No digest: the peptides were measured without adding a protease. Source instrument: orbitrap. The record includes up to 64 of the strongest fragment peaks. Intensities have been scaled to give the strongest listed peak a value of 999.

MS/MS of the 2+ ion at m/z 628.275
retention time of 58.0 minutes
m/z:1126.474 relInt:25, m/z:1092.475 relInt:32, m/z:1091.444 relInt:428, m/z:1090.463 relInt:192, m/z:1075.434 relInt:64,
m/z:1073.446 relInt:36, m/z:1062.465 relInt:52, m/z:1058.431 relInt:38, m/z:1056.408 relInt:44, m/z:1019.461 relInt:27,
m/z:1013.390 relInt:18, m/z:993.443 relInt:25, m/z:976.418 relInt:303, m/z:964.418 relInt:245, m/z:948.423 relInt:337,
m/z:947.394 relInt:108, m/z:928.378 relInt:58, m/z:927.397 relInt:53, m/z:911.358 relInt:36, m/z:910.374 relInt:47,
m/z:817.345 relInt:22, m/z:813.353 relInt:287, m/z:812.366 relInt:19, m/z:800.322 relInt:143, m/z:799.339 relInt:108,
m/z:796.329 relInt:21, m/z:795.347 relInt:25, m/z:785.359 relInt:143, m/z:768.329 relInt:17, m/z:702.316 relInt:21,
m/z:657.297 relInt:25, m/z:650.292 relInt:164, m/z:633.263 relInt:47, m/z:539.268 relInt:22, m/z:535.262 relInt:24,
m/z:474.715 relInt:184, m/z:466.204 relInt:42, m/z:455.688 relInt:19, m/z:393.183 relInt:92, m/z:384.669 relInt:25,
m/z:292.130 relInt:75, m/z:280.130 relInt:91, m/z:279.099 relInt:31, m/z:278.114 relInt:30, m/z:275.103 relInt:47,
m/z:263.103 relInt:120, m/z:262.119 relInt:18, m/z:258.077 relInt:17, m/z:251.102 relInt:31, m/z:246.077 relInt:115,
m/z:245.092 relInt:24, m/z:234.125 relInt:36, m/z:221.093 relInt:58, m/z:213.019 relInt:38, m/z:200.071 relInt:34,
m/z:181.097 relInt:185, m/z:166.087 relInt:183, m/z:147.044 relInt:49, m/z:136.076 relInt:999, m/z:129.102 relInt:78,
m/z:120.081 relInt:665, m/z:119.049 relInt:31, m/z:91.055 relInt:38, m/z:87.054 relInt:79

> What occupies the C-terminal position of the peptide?
That is phenylalanine (F).

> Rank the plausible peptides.
YQSRDYYNF [high]

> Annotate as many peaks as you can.
ion	m/z
y1	166.087
y2	280.130
y7	964.418
y8	1092.475
b2	292.130
b4	535.262
b5	650.292
b6	813.353
b7	976.418
b8	1090.463
y2-H2O	262.119
y2-NH3	263.103
y7-NH3	947.394
b2-NH3	275.103
b5-NH3	633.263
b6-H2O	795.347
b6-NH3	796.329
a6	785.359
a7	948.423
a8	1062.465
internal DY-CO	251.102
internal YN	278.114
internal DY	279.099
immonium N	87.054
immonium F	120.081
immonium Y	136.076

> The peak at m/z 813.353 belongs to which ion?
Identity of m/z 813.353: b6 - the first 6 residues (YQSRDY), charge 1+.

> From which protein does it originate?
Androgen receptor (AR, P10275), residues 359 to 367.